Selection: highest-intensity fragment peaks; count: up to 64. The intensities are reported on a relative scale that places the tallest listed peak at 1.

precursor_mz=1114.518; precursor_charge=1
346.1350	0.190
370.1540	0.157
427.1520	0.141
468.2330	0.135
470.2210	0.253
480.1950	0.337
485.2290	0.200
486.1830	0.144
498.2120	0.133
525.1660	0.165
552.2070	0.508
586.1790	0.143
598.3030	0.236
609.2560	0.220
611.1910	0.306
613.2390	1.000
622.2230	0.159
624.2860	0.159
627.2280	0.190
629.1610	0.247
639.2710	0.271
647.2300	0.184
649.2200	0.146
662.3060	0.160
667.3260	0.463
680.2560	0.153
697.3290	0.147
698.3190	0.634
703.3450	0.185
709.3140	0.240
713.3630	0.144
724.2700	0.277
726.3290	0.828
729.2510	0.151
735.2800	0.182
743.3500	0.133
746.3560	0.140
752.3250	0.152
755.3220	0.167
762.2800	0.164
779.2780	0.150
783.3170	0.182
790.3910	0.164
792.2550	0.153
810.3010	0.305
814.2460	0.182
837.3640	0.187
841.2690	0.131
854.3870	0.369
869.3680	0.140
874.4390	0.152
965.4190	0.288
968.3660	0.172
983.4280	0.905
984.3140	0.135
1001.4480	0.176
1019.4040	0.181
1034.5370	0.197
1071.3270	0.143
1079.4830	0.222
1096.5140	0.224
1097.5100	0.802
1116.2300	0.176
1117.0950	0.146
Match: [Gln->pyro-Glu]-QEKEDLQEL
Confidence in the match: high, 99%
Mods: cyclisation to pyroglutamate on the N-terminus; Calculated monoisotopic mass: 1113.5190 Da; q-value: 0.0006; Observed mass: 1113.511 Da; Order not fixed by the main ion series: Q1-E2
Labelled peaks:
346.1350	0.190 <unassigned>
370.1540	0.157 <unassigned>
427.1520	0.141 <unassigned>
468.2330	0.135 <unassigned>
470.2210	0.253 <a4+>
480.1950	0.337 <unassigned>
485.2290	0.200 <unassigned>
486.1830	0.144 <unassigned>
498.2120	0.133 <b4+>
525.1660	0.165 <unassigned>
552.2070	0.508 <unassigned>
586.1790	0.143 <unassigned>
598.3030	0.236 <unassigned>
609.2560	0.220 <unassigned>
611.1910	0.306 <unassigned>
613.2390	1.000 <b5+>
622.2230	0.159 <unassigned>
624.2860	0.159 <unassigned>
627.2280	0.190 <unassigned>
629.1610	0.247 <unassigned>
639.2710	0.271 <unassigned>
647.2300	0.184 <unassigned>
649.2200	0.146 <unassigned>
662.3060	0.160 <unassigned>
667.3260	0.463 <unassigned>
680.2560	0.153 <unassigned>
697.3290	0.147 <unassigned>
698.3190	0.634 <unassigned>
703.3450	0.185 <unassigned>
709.3140	0.240 <b6-NH3+>
713.3630	0.144 <unassigned>
724.2700	0.277 <unassigned>
726.3290	0.828 <b6+>
729.2510	0.151 <unassigned>
735.2800	0.182 <unassigned>
743.3500	0.133 <unassigned>
746.3560	0.140 <y6+>
752.3250	0.152 <unassigned>
755.3220	0.167 <unassigned>
762.2800	0.164 <unassigned>
779.2780	0.150 <unassigned>
783.3170	0.182 <unassigned>
790.3910	0.164 <unassigned>
792.2550	0.153 <unassigned>
810.3010	0.305 <unassigned>
814.2460	0.182 <unassigned>
837.3640	0.187 <b7-NH3+>
841.2690	0.131 <unassigned>
854.3870	0.369 <b7+>
869.3680	0.140 <unassigned>
874.4390	0.152 <y7+>
965.4190	0.288 <b8-H2O+>
968.3660	0.172 <unassigned>
983.4280	0.905 <b8+>
984.3140	0.135 <unassigned>
1001.4480	0.176 <unassigned>
1019.4040	0.181 <unassigned>
1034.5370	0.197 <unassigned>
1071.3270	0.143 <unassigned>
1079.4830	0.222 <unassigned>
1096.5140	0.224 <precursor-H2O+>
1097.5100	0.802 <precursor-NH3+>
1116.2300	0.176 <unassigned>
1117.0950	0.146 <unassigned>

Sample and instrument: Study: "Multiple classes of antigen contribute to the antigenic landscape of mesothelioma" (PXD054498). Species: Homo sapiens. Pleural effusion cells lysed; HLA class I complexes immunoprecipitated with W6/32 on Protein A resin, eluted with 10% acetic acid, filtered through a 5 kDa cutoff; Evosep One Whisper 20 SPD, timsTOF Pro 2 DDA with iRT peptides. No digest: the peptides were measured without adding a protease. Instrument = Bruker Daltonics timsTOF series.